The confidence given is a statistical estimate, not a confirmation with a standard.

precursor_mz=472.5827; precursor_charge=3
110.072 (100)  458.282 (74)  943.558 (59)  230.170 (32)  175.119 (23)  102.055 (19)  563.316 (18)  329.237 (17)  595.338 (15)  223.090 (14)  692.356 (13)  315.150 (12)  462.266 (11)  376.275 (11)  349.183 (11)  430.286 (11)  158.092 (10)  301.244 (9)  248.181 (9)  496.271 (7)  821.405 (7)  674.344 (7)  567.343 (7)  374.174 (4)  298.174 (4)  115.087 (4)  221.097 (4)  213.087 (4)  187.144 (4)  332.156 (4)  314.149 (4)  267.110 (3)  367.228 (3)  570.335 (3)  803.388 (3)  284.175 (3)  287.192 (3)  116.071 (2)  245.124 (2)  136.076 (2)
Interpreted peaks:
m/z 175.12: y1 +R
m/z 349.18: y3 +SS
m/z 462.27: y4 +L
m/z 563.32: y5 +T
m/z 692.36: y6 +E
m/z 821.41: y7 +E
m/z 329.24: b1 +[TMT6plex]-V
m/z 458.28: b2 +E
m/z 595.34: b3 +H
m/z 298.17: b3++
m/z 158.09: y1-NH3
m/z 245.12: y2-NH3
m/z 332.16: y3-NH3
m/z 674.34: y6-H2O
m/z 803.39: y7-H2O
m/z 301.24: a1
m/z 430.29: a2
m/z 567.34: a3
m/z 267.11: int(EH)
m/z 102.06: imm(E)
m/z 110.07: imm(H)
m/z 230.17: cleaved tag
Plausible peptides:
1) [TMT6plex]-VEHEETLSSR (near certain)
Modifications: a TMT 6/10/11-plex tag on the N-terminus
Error: +0.5 ppm
Explained intensity: 72%
Cleavages seen: 8 of 9
Protein: Glypican-3 (GPC3, P51654)

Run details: The sample was prepared from Homo sapiens. Conditions of this sample: material: lysate mix of HEK293, K-562, HepG2 cells and placenta; method: kinobeads pull-down, TMT labelled. The protease here was trypsin.